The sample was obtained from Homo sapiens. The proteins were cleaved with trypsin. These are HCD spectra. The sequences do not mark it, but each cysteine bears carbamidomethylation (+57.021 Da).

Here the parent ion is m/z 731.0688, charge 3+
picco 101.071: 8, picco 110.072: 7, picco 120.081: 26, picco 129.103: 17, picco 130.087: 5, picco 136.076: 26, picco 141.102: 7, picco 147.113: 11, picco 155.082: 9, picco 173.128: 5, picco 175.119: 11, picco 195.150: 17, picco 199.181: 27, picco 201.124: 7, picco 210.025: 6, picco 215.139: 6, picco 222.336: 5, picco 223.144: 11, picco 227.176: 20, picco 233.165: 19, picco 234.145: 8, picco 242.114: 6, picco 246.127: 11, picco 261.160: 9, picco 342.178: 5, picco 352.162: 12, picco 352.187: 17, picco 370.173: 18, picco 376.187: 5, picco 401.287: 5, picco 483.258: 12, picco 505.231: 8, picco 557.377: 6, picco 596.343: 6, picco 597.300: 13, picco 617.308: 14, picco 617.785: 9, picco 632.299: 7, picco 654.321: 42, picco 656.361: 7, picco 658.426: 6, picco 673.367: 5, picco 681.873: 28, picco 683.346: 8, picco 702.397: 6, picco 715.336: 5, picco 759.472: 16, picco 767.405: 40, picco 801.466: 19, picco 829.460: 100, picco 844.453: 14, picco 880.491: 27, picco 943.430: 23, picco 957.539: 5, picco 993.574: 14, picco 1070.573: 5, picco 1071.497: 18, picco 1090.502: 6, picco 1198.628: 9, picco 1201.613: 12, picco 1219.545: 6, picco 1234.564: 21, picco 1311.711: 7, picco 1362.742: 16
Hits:
1. MRSELLVPGSQLILGPHESK	99%
PTMs: none
Elemental formula: C96H163N27O29S
Monoisotopic mass: 2190.1831 Da
Precursor mass error: +0.7 ppm
Bond coverage: 10 of 19
Protein: Ribonucleases P/MRP protein subunit POP1 (POP1, Q99575)
Observed mass: 2190.185 Da
Matched peaks: 101.071 [immonium Q] | 110.072 [immonium H] | 129.103 [y1-H2O] | 130.087 [y1-NH3] | 147.113 [y1] | 155.082 [int(PG)] | 199.181 [int(LL-CO)] | 227.176 [int(LL)] | 234.145 [y2] | 242.114 [y4-NH3++] | 370.173 [int(PGSQ)] | 483.258 [int(PGSQL)] | 596.343 [int(PGSQLI)] | 597.300 [y5] | 617.308 [b5] | 654.321 [y6] | 656.361 [b12++] | 673.367 [y13-NH3++] | 681.873 [y13++] | 767.405 [y7] | 801.466 [a7] | 829.460 [b7] | 880.491 [y8] | 993.574 [y9] | 1070.573 [b10] | 1198.628 [b11] | 1311.711 [b12] | 1362.742 [y13]